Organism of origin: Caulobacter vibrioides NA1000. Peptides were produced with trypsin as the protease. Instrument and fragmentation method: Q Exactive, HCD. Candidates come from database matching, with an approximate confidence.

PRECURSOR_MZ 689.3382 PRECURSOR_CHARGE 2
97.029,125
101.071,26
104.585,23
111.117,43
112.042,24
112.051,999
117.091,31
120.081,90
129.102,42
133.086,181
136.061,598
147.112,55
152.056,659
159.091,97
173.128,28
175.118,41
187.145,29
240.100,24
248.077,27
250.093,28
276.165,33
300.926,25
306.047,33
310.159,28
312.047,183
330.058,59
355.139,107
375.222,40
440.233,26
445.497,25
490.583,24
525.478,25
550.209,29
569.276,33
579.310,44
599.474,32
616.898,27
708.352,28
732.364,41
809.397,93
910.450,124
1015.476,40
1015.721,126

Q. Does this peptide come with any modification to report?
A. Yes - cyclisation to pyroglutamate on the N-terminus.

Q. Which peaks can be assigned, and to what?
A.
147.112	y(1)
375.222	y(3)
579.310	y(5)
708.352	y(6)
809.397	y(7)
910.450	y(8)
355.139	b(3)
569.276	b(5)
129.102	y(1)-H2O
101.071	immonium Q
120.081	immonium F
159.091	immonium W

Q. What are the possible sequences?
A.
1) [-17.0265]-QGWLTTEGFLDK: near certain

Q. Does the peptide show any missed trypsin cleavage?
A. No.